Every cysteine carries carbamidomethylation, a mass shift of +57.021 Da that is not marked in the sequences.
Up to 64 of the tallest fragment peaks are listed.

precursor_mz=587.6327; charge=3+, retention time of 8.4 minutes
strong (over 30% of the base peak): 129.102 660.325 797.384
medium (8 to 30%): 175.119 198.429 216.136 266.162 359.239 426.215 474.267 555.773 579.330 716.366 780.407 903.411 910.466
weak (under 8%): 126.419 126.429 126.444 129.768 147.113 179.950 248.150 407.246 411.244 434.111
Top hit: HKTSLHM[+15.9949]IHGEDIAR
Confidence in the match: 0.99
Next best: none in contention
Modifications: oxidation on M7 | Chemical formula: C74H121N25O23S | Theoretical neutral mass: 1759.8788 Da | Bonds covered: 7 of 14 | From protein: NAD(P)-binding domain-containing protein (SMACR_05872, A0A8S8ZKC5)
Assigned peaks:
- 175.12: y1
- 248.15: b2-H2O
- 266.16: b2
- 359.24: y3
- 426.22: b7++
- 474.27: y4
- 660.33: y6
- 797.38: y7
- 910.47: y8

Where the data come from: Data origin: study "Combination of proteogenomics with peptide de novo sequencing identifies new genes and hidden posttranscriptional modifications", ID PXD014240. In terms of species, the sample is from Sordaria macrospora. Mycelium ground in liquid nitrogen, buffer extraction, ethanol precipitation, trypsin or GluC digestion; fractionated peptides on Ultimate 3000 nanoLC with Q Exactive HF, or unfractionated on Orbitrap Fusion Lumos for label-free quantification and PRM; PEAKS searches. Digestion: trypsin.